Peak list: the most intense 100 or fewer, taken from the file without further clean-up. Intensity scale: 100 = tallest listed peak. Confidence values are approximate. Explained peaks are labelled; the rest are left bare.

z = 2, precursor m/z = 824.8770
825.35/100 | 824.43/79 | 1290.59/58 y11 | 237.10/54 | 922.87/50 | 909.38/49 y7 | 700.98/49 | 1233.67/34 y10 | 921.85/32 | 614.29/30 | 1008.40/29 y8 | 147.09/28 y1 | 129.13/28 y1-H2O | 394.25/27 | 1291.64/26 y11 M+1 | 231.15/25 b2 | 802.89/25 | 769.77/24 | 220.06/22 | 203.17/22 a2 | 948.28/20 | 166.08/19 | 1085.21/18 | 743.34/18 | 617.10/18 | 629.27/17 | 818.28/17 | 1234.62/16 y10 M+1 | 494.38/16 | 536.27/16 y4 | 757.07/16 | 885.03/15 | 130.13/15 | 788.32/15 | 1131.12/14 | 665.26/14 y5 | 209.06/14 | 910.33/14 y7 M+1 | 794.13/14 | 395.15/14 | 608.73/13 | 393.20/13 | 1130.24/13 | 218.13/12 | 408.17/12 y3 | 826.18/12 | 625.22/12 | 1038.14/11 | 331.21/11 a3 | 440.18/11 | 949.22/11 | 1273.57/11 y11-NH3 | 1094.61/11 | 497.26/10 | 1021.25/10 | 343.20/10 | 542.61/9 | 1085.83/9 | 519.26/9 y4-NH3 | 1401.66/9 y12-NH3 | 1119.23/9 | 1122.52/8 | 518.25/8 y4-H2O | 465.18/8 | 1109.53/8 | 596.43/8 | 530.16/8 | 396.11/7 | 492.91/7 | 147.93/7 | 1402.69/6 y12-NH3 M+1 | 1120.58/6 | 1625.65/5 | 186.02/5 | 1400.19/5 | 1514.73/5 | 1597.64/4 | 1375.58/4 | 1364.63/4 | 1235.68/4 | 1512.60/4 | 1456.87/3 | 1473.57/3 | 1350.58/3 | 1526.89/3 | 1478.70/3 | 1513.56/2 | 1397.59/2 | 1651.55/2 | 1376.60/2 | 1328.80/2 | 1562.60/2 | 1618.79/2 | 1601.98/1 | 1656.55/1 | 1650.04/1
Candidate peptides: {"TEQGPQVDEEQFNK": "99%"}
Chemical formula: C69H105N19O28; Theoretical neutral mass: 1647.7376 Da; Precursor mass error: +1.1 ppm; Share of listed intensity explained: 29%; Bonds covered: 9 of 13; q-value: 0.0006; Protein's organism: Xenopus laevis; Observed mass: 1647.739 Da

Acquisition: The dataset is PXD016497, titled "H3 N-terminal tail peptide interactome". Sample species: Xenopus laevis. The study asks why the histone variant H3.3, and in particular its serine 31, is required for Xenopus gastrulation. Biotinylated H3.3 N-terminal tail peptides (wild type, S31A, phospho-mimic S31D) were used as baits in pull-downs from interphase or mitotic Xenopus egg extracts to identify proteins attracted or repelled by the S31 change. The sample: material: egg extract; extract: biotinylated H3.3 N-terminal tail peptide pull-down, streptavidin beads. Protease for the digest: trypsin. Instrument: Orbitrap Fusion, HCD. The fragment scans are low resolution (about ±0.5 m/z).